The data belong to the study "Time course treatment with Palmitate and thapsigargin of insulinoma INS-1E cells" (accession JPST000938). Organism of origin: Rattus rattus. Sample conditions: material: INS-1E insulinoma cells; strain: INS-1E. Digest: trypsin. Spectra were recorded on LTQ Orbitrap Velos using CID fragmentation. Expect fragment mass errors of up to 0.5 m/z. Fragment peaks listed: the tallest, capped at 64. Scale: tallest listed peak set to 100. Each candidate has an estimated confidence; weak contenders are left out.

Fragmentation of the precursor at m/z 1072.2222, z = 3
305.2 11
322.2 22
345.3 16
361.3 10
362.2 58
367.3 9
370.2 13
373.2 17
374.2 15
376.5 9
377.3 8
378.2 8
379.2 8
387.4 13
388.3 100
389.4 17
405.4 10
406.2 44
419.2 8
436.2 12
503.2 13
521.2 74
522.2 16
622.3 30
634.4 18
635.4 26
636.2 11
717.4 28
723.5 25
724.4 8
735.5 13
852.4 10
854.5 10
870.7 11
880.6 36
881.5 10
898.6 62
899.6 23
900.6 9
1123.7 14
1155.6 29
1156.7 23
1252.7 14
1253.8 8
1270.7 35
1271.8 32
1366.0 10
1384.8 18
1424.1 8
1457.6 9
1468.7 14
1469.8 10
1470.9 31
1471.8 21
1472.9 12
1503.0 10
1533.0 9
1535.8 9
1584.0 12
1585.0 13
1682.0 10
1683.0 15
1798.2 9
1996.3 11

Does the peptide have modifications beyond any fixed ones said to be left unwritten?
The answer is yes: an iTRAQ 8-plex tag on the N-terminus, oxidation on M10 and an iTRAQ 8-plex tag on K17.

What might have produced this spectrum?
[iTRAQ8plex]-TDITYPAGFM[Oxidation]DVISIDK[iTRAQ8plex]TGENFR (confident)

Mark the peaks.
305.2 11 y2-NH3
322.2 22 y2
345.3 16 ?
361.3 10 ?
362.2 58 y6++
367.3 9 ?
370.2 13 ?
373.2 17 ?
374.2 15 ?
376.5 9 ?
377.3 8 ?
378.2 8 a1
379.2 8 ?
387.4 13 ?
388.3 100 ?
389.4 17 ?
405.4 10 ?
406.2 44 b1
419.2 8 y3-NH3
436.2 12 y3
503.2 13 b2-H2O
521.2 74 b2
522.2 16 b2 M+1
622.3 30 y5
634.4 18 b3
635.4 26 ?
636.2 11 ?
717.4 28 b4-H2O
723.5 25 y6
724.4 8 y6 M+1
735.5 13 b4
852.4 10 ?
854.5 10 ?
870.7 11 ?
880.6 36 b5-H2O
881.5 10 b5-H2O M+1
898.6 62 b5
899.6 23 ?
900.6 9 ?
1123.7 14 b8
1155.6 29 y7
1156.7 23 y7 M+1
1252.7 14 b9-H2O or y8-H2O
1253.8 8 ?
1270.7 35 y8 or b9
1271.8 32 ?
1366.0 10 ?
1384.8 18 ?
1424.1 8 ?
1457.6 9 ?
1468.7 14 ?
1469.8 10 ?
1470.9 31 y10
1471.8 21 y10 M+1
1472.9 12 ?
1503.0 10 ?
1533.0 9 ?
1535.8 9 ?
1584.0 12 y11
1585.0 13 y11 M+1
1682.0 10 ?
1683.0 15 y12
1798.2 9 ?
1996.3 11 ?

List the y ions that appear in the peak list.
y2, y3, y5, y6, y7, y10, y11 and y12.

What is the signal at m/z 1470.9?
The signal at m/z 1470.9 is annotated y10: the last 10 residues (SIDKTGENFR), charge 1+.